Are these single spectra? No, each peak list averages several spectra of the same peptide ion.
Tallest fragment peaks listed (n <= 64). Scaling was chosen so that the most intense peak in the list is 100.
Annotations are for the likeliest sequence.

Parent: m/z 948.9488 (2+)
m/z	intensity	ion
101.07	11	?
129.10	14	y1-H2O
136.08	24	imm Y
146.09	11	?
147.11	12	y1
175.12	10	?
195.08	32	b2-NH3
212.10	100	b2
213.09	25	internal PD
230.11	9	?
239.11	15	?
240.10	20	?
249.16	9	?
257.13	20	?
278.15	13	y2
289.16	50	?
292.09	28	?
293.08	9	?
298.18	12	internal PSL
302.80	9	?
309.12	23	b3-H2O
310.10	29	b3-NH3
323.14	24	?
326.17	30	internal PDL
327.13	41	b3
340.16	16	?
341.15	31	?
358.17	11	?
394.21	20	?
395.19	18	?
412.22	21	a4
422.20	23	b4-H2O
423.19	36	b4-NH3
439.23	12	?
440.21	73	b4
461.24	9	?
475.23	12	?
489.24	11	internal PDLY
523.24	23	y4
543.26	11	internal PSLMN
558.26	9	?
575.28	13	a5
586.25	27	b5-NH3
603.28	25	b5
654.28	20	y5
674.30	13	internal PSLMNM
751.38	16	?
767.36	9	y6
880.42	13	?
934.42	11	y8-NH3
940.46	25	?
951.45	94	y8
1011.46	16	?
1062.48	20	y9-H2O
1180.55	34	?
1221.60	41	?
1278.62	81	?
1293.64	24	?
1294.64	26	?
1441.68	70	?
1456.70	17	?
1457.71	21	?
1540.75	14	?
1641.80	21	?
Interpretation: NPDLYLTQ(+0.98)PSLMNMMK [0.99]
Modified residues: deamidation on Q8 | Calculated monoisotopic mass: 1895.8831 Da | Explained intensity: 50% | Species: Escherichia coli

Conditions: Sampled organism(s): Escherichia coli. Fragmentation mode: HCD.